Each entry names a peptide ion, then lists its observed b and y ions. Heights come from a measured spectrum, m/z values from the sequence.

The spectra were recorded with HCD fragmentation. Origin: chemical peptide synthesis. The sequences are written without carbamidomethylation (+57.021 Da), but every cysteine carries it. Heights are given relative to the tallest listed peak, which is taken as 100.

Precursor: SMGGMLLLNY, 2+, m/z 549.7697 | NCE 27
> mz 182.081 abund 100.0 [y_1]
> mz 296.124 abund 58.0 [y_2]
> mz 409.208 abund 16.0 [y_3]
> mz 464.163 abund 15.0 [b_5]
> mz 577.247 abund 17.0 [b_6]
> mz 690.331 abund 36.0 [b_7]
> mz 803.415 abund 20.0 [b_8]

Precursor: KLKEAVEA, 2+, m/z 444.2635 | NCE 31
> mz 219.098 abund 28.2 [y_2]
> mz 242.186 abund 23.1 [b_2]
> mz 318.166 abund 5.1 [y_3]
> mz 335.218 abund 15.4 [b_6++]
> mz 370.281 abund 12.8 [b_3]
> mz 399.740 abund 17.9 [b_7++]
> mz 499.324 abund 10.3 [b_4]
> mz 570.361 abund 41.0 [b_5]
> mz 646.341 abund 30.8 [y_6]
> mz 669.429 abund 100.0 [b_6]
> mz 759.425 abund 30.8 [y_7]
> mz 798.472 abund 25.6 [b_7]

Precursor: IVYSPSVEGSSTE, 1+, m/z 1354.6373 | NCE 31
> mz 213.160 abund 21.0 [b_2]
> mz 376.223 abund 11.0 [b_3]
> mz 463.255 abund 22.0 [b_4]
> mz 647.340 abund 12.0 [b_6]
> mz 746.408 abund 12.0 [b_7]
> mz 875.451 abund 11.0 [b_8]
> mz 892.389 abund 100.0 [y_9]
> mz 979.421 abund 21.0 [y_10]